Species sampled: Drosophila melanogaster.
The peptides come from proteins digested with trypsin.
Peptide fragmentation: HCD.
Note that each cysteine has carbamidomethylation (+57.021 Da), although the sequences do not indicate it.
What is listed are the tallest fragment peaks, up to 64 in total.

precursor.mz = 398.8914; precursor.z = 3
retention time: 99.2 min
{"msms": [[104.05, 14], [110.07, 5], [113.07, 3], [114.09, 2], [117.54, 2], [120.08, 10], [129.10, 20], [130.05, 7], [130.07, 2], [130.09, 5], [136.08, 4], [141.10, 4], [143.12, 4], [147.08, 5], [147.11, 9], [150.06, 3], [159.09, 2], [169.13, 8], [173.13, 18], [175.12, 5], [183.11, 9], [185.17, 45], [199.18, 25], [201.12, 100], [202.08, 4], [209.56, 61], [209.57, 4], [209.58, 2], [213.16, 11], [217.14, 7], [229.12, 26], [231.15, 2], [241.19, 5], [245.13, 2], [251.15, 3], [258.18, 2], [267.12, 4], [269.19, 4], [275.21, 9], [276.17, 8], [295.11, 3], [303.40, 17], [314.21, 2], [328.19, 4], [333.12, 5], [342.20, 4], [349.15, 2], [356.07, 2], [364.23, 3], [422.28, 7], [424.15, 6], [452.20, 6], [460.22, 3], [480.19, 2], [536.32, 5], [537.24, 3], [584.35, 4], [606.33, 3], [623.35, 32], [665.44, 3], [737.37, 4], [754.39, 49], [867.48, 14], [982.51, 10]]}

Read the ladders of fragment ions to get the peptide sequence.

In neutral form, the 3+ precursor at m/z 398.8914 has a mass of 1193.652 Da.

y ladder (C-terminus first), start = water + proton (19.018):
y1 147.11: +128.09 = K
y2 275.21: +128.10 = K
y3 422.28: +147.07 = F
y4 536.32: +114.04 = N
y5 623.35: +87.03 = S
y6 754.39: +131.04 = M
y7 867.48: +113.09 = L/I
y8 982.51: +115.03 = D
MH+ exceeds the last y ion by 212.15, corresponding to tentatively L/I + V, order unknown

b series, reading in from the N-terminus, initial value a proton (1.007):
b2 213.16: +212.15 = tentatively L/I + V, order unknown
b3 328.19: +115.03 = D

That gives [gap 212.15]DLMSNFKK; these steps do not settle the rest. Mass does not tell L from I, so L stands for either.

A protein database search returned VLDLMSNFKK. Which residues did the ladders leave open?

VL accounts for the 212.15 gap (calc. 212.152).
Total: 1193.648 Da calculated, 1193.652 Da from the precursor.

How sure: 99%
Peak assignments: 104.05: imm. M, 120.08: imm. F, 129.10: y1-H2O, 130.09: y1-NH3, 147.11: y1, 185.17: a2, 213.16: b2, 258.18: y2-NH3, 275.21: y2, 328.19: b3, 333.12: internal MSN, 342.20: internal LDL, 349.15: internal SNF, 422.28: y3, 480.19: internal MSNF, 536.32: y4, 606.33: y5-NH3, 623.35: y5, 737.37: y6-NH3, 754.39: y6, 867.48: y7, 982.51: y8